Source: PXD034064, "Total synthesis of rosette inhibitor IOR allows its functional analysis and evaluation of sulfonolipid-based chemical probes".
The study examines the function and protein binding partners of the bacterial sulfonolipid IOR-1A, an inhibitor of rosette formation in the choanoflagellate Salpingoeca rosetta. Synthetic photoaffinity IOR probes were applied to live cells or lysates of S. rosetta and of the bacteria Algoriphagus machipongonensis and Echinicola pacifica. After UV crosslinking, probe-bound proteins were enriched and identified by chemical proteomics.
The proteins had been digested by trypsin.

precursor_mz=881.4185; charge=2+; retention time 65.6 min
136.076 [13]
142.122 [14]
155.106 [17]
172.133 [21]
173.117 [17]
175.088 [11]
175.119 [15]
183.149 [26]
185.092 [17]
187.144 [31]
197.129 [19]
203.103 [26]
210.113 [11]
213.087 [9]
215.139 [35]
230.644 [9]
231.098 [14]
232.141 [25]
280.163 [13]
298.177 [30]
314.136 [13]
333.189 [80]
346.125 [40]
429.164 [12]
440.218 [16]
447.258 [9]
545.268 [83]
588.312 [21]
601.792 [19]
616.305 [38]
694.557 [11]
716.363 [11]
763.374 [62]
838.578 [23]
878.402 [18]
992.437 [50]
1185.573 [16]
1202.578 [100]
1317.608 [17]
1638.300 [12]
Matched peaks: {"y1": 175.12, "y2": 232.14, "y3": 333.19, "y5": 545.27, "y6": 616.31, "y7": 763.37, "y8": 878.40, "y9": 992.44, "y11": 1202.58, "y11(2+)": 601.79, "y12": 1317.61, "b2": 215.14, "b2-H2O": 197.13, "b3-H2O": 298.18, "a2": 187.14, "int. DP-CO": 185.09, "int. TT": 203.10, "int. DP": 213.09, "int. TE": 231.10, "int. PDT": 314.14, "int. TED": 346.13, "int. DPLN": 440.22}
Best match: ITTEDPLNDFAPDTGR (99%)
Calculated monoisotopic mass: 1760.8217 Da
Mass error: +0.4 ppm
Intensity explained: 74%
Bond coverage: 11 of 15
Source protein: Pyruvate carboxylase (PTSG_12562, F2UEH3)